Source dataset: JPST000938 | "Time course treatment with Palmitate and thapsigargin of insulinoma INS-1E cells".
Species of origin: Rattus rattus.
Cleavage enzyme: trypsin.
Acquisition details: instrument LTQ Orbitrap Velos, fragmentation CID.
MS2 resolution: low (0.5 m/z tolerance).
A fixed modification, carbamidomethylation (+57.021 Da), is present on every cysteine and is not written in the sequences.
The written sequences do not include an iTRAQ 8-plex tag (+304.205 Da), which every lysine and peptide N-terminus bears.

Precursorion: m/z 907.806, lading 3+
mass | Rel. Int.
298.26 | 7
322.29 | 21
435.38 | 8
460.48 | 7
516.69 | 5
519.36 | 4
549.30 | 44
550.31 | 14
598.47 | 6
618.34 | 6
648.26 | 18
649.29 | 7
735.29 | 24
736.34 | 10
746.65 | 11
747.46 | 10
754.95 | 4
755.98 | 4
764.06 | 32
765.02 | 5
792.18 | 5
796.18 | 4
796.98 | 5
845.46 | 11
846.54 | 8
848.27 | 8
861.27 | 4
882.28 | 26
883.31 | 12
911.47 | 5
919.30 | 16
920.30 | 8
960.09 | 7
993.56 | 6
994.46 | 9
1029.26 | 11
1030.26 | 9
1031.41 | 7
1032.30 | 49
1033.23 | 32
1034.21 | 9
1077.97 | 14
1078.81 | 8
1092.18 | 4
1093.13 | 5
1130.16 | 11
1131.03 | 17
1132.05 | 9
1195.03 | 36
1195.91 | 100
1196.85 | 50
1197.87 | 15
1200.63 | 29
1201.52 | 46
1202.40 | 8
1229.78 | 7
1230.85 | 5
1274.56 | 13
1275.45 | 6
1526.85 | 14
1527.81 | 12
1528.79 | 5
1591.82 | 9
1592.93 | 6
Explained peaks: 322.29 -> y_2 +FR | 435.38 -> y_3 +L | 549.30 -> y_4 +N | 648.26 -> y_5 +V | 735.29 -> y_6 +S | 882.28 -> y_7 +F | 1029.26 -> y_8 +M[+15.9949] | 1526.85 -> y_13 | 764.06 -> y_13++ | 845.46 -> y_14++ +Y | 519.36 -> b_2 +DV | 618.34 -> b_3 +V | 848.27 -> b_5 +TE | 919.30 -> b_6 +A | 1032.30 -> b_7 +I | 746.65 -> b_11++ | 1591.82 -> b_12 +V | 796.18 -> b_12++ | 994.46 -> b_15++ +TM[+15.9949]F | 1200.63 -> b_19++ | 754.95 -> y_13-H2O++ | 1093.13 -> y_19-H2O++ | 911.47 -> b_14-H2O++ | 1077.97 -> b_17-H2O++ | 1274.56 -> b_9-H2O or b_20++ | 550.31 -> y_4 M+1 | 649.29 -> y_5 M+1 | 736.34 -> y_6 M+1 | 883.31 -> y_7 M+1 | 920.30 -> b_6 M+1 | 1030.26 -> y_8 M+1 | 1033.23 -> b_7 M+1 | 1527.81 -> y_13 M+1 | 1592.93 -> b_12 M+1
ID: DVVTEAIYPEAVTM[+15.9949]FSVNLFR (confidence 99%)
Molecular formula: C117[13C]7H193N28[15N]O37S; Calculated monoisotopic mass: 2720.4038 Da; Intensity explained: 54%; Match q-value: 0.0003; Precursor neutral mass: 2720.396 Da